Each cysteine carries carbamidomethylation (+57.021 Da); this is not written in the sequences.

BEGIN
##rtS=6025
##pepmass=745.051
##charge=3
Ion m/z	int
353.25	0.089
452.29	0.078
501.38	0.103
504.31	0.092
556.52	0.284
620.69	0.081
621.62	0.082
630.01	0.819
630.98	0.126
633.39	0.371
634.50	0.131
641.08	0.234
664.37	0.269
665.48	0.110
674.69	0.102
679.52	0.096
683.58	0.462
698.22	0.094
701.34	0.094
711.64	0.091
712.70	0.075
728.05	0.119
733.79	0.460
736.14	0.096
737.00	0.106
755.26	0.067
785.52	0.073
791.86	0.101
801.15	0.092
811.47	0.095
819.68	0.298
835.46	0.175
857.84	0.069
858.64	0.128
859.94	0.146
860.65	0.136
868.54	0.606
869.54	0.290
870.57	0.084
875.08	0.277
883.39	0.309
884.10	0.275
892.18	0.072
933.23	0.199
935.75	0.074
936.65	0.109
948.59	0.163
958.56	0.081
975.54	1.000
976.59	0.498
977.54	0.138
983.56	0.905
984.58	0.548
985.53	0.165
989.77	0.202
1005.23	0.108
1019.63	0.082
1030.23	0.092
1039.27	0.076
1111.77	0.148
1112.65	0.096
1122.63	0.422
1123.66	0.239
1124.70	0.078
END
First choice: RLAYEINDFKDGFYNIVR
Confidence: confident
Close rivals: nothing close
Elemental formula: C103H153N27O29
Theoretical neutral mass: 2232.1328 Da
Intensity explained: 61%
Bond coverage: 11 of 17
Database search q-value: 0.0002
Source protein: Small ribosomal subunit protein bS6 (rpsF, A6QE47)
Protein positions: 47-64
Observed mass: 2232.131 Da
Fragment matches: 501.38 = y(4); 504.31 = b(4); 556.52 = y(9)^2; 630.01 = y(10)^2; 633.39 = b(5); 634.50 = b(5) isotope; 664.37 = y(5); 665.48 = y(5) isotope; 683.58 = b(11)^2; 785.52 = b(13)^2; 801.15 = y(13)^2; 811.47 = y(6); 857.84 = b(14)-H2O^2; 860.65 = b(7); 868.54 = y(7); 869.54 = y(7) isotope; 958.56 = b(8)-NH3; 975.54 = b(8); 976.59 = b(8) isotope; 983.56 = y(8); 984.58 = y(8) isotope; 1030.23 = b(17)^2 or y(17)-H2O^2; 1039.27 = y(17)^2; 1111.77 = y(9); 1112.65 = y(9) isotope; 1122.63 = b(9); 1123.66 = b(9) isotope

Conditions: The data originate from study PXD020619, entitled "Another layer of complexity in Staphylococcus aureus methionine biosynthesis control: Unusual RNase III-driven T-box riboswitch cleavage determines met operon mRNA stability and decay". Species sampled: Staphylococcus aureus subsp. aureus str. Newman. Enzymatic digestion was performed using trypsin. Ion dissociation was performed by CID. The fragment scans are low resolution (about ±0.5 m/z).